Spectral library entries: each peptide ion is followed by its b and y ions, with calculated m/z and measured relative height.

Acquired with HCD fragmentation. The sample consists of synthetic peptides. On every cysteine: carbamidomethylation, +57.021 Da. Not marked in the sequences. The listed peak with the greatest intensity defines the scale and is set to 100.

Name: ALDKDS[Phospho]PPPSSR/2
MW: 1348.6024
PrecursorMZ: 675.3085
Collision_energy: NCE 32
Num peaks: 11
175.119 5 y1
185.128 5 b2
300.155 3 b3
446.236 9 y4
525.734 10 y9^2
543.289 24 y5
583.248 12 y10^2
640.341 100 y6
710.276 4 b6
807.340 4 y7
922.367 9 y8

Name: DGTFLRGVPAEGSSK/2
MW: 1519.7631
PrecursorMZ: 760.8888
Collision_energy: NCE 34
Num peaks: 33
147.113 98 y1
173.056 3 b2
234.145 100 y2
274.103 16 b3
321.177 41 y3
378.198 83 y4
421.172 4 b4
423.727 4 b8^2
472.253 13 b9^2
494.265 3 y10^2
507.241 26 y5
534.256 5 b5
550.807 2 y11^2
572.293 6 b11^2
578.278 9 y6
600.804 3 b12^2
624.341 3 y12^2
674.865 3 y13^2
675.331 79 y7
690.357 15 b6
703.375 46 y14^2
747.378 15 b7
831.421 12 y9
846.447 73 b8
943.500 4 b9
987.522 11 y10
1014.537 20 b10
1100.606 4 y11
1143.579 24 b11
1200.601 14 b12
1247.674 3 y12
1287.633 7 b13
1374.665 3 b14

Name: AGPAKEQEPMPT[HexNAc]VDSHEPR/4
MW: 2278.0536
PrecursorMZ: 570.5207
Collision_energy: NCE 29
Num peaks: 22
129.066 36 b2
226.119 34 b3
272.172 76 y2
297.156 14 b4
313.156 24 y5^2
370.670 14 y6^2
401.214 7 y3
406.201 21 b8^2
420.204 13 y7^2
454.727 100 b9^2
490.229 11 y11^3
520.247 73 b10^2
538.273 9 y4
554.293 27 b6
620.794 34 y9^2
625.305 44 y5
682.352 35 b7
734.840 12 y11^2
740.332 55 y6
811.394 94 b8
839.401 44 y7
1039.488 82 b10

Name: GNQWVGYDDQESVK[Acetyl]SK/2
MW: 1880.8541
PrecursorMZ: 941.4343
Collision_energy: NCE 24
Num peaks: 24
147.113 2 y1
172.072 3 b2
234.145 10 y2
300.130 23 b3
404.250 17 y3
486.210 26 b4
503.319 3 y4
585.278 27 b5
590.351 8 y5
642.299 4 b6
698.833 2 y12^2
719.393 5 y6
791.873 11 y13^2
805.363 5 b7
847.452 5 y7
855.902 7 y14^2
962.479 7 y8
1077.506 25 y9
1240.569 14 y10
1297.591 100 y11
1396.659 35 y12
1478.618 2 b13
1582.738 11 y13
1648.724 1 b14

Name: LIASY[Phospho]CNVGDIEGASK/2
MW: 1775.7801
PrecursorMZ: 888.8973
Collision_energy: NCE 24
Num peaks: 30
147.113 4 y1
227.175 33 b2
234.145 14 y2
298.213 20 b3
305.182 4 y3
362.203 23 y4
385.245 5 b4
491.246 21 y5
604.330 15 y6
628.274 5 b5
696.779 5 y12^2
719.357 10 y7
740.295 29 y13^2
775.813 100 y14^2
776.378 68 y8
788.305 4 b6
832.355 9 y15^2
875.447 15 y9
902.348 5 b7
989.490 17 y10
1001.416 16 b8
1058.438 2 b9
1149.521 29 y11
1173.465 6 b10
1286.549 5 b11
1392.550 13 y12
1415.591 4 b12
1479.582 29 y13
1543.650 3 b14
1550.619 22 y14

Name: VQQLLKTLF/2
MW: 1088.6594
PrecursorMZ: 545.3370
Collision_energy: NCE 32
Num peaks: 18
166.086 54 y1
228.134 100 b2
279.170 13 y2
356.193 38 b3
380.218 4 y3
406.255 6 b7^2
431.773 2 y7^2
469.277 18 b4
495.803 4 y8^2
508.313 50 y4
582.361 13 b5
621.397 36 y5
710.456 4 b6
734.481 25 y6
811.504 28 b7
862.540 33 y7
924.588 6 b8
990.598 2 y8

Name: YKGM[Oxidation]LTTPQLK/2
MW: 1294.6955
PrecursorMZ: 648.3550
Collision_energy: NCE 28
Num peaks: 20
147.113 38 y1
260.197 24 y2
292.166 54 b2
349.187 7 b3
406.205 4 b7^2
485.308 65 y4
496.222 11 b4
518.760 4 b9^2
566.823 71 y10^2
575.302 5 b10^2
586.356 16 y5
609.307 7 b5
687.404 28 y6
710.354 7 b6
800.488 23 y7
811.402 18 b7
947.523 12 y8
1004.544 100 y9
1036.513 22 b9
1149.597 10 b10

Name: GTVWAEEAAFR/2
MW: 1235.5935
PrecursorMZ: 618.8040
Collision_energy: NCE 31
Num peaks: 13
159.076 8 b2
175.119 24 y1
322.187 9 y2
393.224 9 y3
444.224 9 b4
464.262 18 y4
490.235 8 y8^2
515.261 4 b5
593.304 24 y5
722.347 59 y6
793.384 100 y7
979.463 72 y8
1078.532 5 y9

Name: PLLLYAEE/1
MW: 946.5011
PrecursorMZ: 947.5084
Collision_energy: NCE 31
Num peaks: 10
211.144 52 b2
277.103 3 y2
324.228 100 b3
348.140 4 y3
437.312 33 b4
511.203 3 y4
600.376 14 b5
624.288 2 y5
671.413 7 b6
800.455 5 b7

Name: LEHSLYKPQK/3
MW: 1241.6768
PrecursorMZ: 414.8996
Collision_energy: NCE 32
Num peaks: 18
147.113 17 y1
186.616 8 y3^2
243.134 9 b2
250.663 1 y4^2
275.171 10 y2
372.224 100 y3
380.193 12 b3
388.737 2 y6^2
432.253 4 y7^2
467.225 16 b4
500.319 15 y4
500.782 29 y8^2
565.304 7 y9^2
580.309 7 b5
663.382 13 y5
743.372 4 b6
776.466 8 y6
863.499 24 y7